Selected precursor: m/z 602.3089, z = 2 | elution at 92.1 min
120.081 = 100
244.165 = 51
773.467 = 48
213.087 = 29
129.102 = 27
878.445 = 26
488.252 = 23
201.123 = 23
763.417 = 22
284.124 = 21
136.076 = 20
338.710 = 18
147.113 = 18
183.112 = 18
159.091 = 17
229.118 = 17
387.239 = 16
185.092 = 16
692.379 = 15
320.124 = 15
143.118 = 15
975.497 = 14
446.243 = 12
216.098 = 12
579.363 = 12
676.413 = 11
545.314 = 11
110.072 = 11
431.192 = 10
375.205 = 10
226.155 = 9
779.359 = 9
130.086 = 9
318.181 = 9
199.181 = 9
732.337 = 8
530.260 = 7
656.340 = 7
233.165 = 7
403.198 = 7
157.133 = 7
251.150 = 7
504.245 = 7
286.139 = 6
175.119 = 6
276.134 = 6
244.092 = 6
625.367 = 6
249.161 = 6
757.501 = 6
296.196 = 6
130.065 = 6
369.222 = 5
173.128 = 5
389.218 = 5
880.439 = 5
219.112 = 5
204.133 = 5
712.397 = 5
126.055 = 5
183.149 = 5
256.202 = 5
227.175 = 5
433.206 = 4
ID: IDPDAFVAMPK (0.99)
Theoretical neutral mass: 1202.6005 Da | Error: +2.2 ppm | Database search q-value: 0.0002 | Residues whose order the peaks leave open: I1-D2
Assigned peaks: {"147.113": "y1", "244.165": "y2", "375.205": "y3", "446.243": "y4", "545.314": "y5", "692.379": "y6", "763.417": "y7", "878.445": "y8", "975.497": "y9", "488.252": "y9^2", "229.118": "b2", "129.102": "y1-H2O", "130.086": "y1-NH3", "226.155": "y2-H2O", "201.123": "a2", "185.092": "internal DP-CO", "213.087": "internal DP", "219.112": "internal AF", "284.124": "internal PDA", "318.181": "internal AFV", "389.218": "internal AFVA", "431.192": "internal PDAF", "433.206": "internal DAFV", "530.260": "internal PDAFV", "120.081": "immonium F"}

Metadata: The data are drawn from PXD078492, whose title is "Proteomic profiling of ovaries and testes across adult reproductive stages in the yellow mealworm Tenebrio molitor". The sample was prepared from Tenebrio molitor. Sample conditions: material: ovary; time: 1 days post-eclosion. Proteins were digested with trypsin. Fragment spectra were generated by HCD and measured on Q Exactive HF.